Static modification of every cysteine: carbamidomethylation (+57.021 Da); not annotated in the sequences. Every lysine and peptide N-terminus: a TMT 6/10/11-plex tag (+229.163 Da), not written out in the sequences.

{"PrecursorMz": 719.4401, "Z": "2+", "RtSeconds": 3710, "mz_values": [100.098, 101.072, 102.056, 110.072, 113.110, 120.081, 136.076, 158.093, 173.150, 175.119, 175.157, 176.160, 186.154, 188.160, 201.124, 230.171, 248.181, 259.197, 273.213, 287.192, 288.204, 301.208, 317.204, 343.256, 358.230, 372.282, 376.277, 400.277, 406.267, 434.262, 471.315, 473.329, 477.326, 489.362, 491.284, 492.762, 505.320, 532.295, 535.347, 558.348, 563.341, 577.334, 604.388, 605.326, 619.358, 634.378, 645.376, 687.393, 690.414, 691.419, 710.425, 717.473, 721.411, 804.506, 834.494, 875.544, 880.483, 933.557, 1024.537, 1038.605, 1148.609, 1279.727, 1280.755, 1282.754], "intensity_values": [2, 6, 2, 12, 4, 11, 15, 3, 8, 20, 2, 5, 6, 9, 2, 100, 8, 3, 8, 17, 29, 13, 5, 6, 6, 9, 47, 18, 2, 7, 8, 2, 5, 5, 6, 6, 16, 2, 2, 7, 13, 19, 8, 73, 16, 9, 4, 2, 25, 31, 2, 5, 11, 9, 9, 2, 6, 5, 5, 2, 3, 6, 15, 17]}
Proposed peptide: GLYASLVEK (confidence 0.99)
Mods: only the fixed ones
Elemental formula: C61[13C]8H114N12[15N]2O18
Monoisotopic mass: 1436.8645 Da
Mass error: +0.8 ppm
From protein: Antigen peptide transporter 1 (tap1, I3JPU7)
Protein's organism: Oreochromis niloticus
Measured neutral mass: 1436.866 Da
Fragment annotation: cleaved tag (230.171); y1 (376.277); b2 (400.277); b1 (287.192); y2 (505.320); imm Y (136.076); b3 (563.341); b5 (721.411); a2 (372.282); y5 (804.506); b4 (634.378); b6 (834.494); y3 (604.388); b7 (933.557); y4 (717.473); a1 (259.197); a3 (535.347); imm E (102.056); y6 (875.544); y7 (1038.605)

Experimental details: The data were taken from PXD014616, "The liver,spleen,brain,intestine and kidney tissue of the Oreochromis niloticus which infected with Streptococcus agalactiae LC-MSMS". Derived from Oreochromis niloticus niloticus. The sample: fraction: 5. Digest: trypsin. The instrument was Q Exactive, and the fragmentation method was HCD.